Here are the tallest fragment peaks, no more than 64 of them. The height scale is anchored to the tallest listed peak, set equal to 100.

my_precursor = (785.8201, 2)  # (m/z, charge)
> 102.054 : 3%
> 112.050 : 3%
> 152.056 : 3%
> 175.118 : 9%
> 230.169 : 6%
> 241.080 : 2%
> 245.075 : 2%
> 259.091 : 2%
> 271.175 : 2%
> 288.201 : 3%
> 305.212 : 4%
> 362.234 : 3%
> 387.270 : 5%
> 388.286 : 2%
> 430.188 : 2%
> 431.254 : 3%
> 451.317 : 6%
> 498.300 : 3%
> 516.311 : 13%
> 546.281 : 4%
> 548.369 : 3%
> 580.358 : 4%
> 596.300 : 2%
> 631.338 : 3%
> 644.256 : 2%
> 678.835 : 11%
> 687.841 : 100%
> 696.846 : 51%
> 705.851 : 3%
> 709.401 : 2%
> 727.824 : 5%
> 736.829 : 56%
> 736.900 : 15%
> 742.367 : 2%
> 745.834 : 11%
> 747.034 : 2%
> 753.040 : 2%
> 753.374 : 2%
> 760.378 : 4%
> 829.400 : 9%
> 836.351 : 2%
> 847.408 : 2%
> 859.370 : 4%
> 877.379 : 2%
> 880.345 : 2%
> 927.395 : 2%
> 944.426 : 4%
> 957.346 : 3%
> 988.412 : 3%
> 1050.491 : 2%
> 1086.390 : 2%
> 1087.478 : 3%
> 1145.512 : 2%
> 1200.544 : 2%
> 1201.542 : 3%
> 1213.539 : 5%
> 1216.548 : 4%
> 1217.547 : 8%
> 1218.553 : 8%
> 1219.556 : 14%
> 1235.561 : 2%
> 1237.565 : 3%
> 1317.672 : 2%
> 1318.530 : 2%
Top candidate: [TMTpro]-GS[Phospho]DS[Phospho]EDEVLR (almost certain)
Calculated mass: 1569.6286 Da | Mass error: -1.8 ppm | Intensity explained: 30% | Precursor neutral mass: 1569.626 Da | Stretches of unproven order: S2-D3
Fragment matches: {"prec-98^2": 736.829, "y4": 516.311, "y1": 175.118, "y7-98": 829.400, "y3": 387.270, "b3-98": 546.281, "cleaved tag": 305.212, "y6": 760.378, "y8-98": 944.426, "Imm-E": 102.054, "y5": 631.338, "b2-98": 431.254, "b6-98": 957.346, "y4-18": 498.300, "y2": 288.201, "b1": 362.234, "y2-17": 271.175, "b3": 644.256, "b7-98": 1086.390, "y6-18": 742.367}

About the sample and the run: Recorded for this sample: fraction: 1. Proteins were cut into peptides with trypsin. Fragmentation by HCD.